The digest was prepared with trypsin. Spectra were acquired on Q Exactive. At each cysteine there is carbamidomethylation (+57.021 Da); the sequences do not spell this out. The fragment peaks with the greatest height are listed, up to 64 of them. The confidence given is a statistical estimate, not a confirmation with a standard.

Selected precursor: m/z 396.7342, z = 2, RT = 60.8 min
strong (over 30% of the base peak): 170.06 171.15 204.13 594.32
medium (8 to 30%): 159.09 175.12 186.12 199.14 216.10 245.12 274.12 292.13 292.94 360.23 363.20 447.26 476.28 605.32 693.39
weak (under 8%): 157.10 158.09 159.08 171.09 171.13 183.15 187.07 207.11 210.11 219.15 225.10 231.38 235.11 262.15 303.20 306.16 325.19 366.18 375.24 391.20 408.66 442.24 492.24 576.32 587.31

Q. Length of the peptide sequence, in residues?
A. 8 residues long.

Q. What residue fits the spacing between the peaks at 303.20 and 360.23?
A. Delta = 57.03; match: glycine (G) (residue mass 57.02).

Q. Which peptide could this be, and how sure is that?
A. VVFSGVGK
Match confidence: 99%

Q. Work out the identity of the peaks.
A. 204.13 (y2); 303.20 (y3); 360.23 (y4); 447.26 (y5); 594.32 (y6); 693.39 (y7); 199.14 (b2); 186.12 (y2-H2O); 576.32 (y6-H2O); 171.15 (a2); 157.10 (int. GV); 207.11 (int. FS-CO); 235.11 (int. FS); 274.12 (int. FSG-H2O); 292.13 (int. FSG); 391.20 (int. VFSG)

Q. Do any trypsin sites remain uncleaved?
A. There are none.

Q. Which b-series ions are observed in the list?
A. b2.

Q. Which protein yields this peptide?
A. Diaminopimelate decarboxylase (lysA, P19572), residues 99 to 106.